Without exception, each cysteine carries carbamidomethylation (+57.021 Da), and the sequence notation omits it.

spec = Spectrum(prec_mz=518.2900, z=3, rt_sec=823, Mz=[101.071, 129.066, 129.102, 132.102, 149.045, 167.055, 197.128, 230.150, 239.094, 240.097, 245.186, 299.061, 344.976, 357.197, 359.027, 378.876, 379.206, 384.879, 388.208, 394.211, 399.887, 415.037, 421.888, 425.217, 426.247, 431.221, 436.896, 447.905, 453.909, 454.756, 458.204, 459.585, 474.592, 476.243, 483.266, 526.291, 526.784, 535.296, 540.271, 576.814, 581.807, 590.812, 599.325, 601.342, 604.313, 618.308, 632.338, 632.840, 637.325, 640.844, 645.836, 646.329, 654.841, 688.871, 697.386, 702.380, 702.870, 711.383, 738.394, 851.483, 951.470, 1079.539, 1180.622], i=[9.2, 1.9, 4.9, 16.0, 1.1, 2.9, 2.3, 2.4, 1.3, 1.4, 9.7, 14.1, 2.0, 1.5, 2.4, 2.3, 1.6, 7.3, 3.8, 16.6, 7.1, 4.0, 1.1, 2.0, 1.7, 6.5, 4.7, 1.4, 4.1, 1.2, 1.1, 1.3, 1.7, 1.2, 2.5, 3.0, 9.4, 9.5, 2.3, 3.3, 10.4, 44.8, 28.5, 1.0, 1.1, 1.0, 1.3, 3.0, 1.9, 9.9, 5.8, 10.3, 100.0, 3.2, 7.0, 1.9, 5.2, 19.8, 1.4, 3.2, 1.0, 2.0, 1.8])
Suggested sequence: TKSQRHLGGSQQLL
Match confidence: very high
Modifications: none; Elemental formula: C65H113N23O21; Cleavages seen: 10 of 13; From protein: Semenogelin-1 (SEMG1, P04279); Organism: Homo sapiens; Neutral mass: 1551.848 Da; Order not fixed by the main ion series: T1-K2, S3-R5
Assigned peaks:
Q immonium 101.071
y1 132.102
b2 230.150
y2 245.186
b7++ 426.247
b8++ 454.756
b9++ 483.266
b10++ 526.784
b11-H2O++ 581.807
b11++ 590.812
b5 601.342
b12-H2O++ 645.836
b12-NH3++ 646.329
b12++ 654.841
y7 702.380
b13-NH3++ 702.870
b13++ 711.383
b6 738.394
b7 851.483
b11 1180.622

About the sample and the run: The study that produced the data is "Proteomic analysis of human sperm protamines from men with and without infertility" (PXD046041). Taxonomy: Homo sapiens. The study assesses protamine isoforms and post-translational modifications in human sperm to find how they differ in infertile men with reduced sperm motility or low sperm count. Sperm from fertile normozoospermic men, infertile asthenozoospermic men and infertile oligoasthenoteratozoospermic men were analysed by top-down and bottom-up LC-MS. These bottom-up runs digest gel-isolated protamine bands with trypsin, chymotrypsin or elastase. The sample: material: sperm; extract: acid-extracted protamines, gel bands of protamine 1 and 2. Enzyme: chymotrypsin. Measurements were performed with Orbitrap Fusion Lumos as the instrument.